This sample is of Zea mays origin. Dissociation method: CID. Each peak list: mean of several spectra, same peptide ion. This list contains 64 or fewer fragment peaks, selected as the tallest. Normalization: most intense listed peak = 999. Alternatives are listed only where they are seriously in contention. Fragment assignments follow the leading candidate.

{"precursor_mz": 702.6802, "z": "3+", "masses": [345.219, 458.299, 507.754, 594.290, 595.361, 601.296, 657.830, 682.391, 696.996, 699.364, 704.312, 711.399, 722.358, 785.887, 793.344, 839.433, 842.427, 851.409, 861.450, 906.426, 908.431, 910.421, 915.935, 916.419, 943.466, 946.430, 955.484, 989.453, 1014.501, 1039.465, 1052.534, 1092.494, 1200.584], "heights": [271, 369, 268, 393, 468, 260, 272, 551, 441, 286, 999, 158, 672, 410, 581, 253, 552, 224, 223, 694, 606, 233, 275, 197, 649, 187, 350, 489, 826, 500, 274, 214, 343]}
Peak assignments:
- 345.22: y3
- 458.30: y4
- 595.36: y5
- 682.39: y6
- 842.43: y7
- 943.47: y8
- 1014.50: y9
- 507.75: y9^2+
- 1200.58: y10
- 785.89: y13^2+
- 851.41: y14^2+
- 915.94: y15^2+
- 989.45: y16^2+
- 793.34: b6
- 906.43: b7
- 1092.49: b8
- 704.31: b11-17^2+
- 697.00: parent-17^3+
Call: KFEMQELWATC[+57.0215]SHLVAR 99%
Modified residues: carbamidomethylation on C11; Molecular formula: C93H144N26O26S2; Calculated monoisotopic mass: 2105.0187 Da; Intensity explained: 64%; Bond coverage: 13 of 16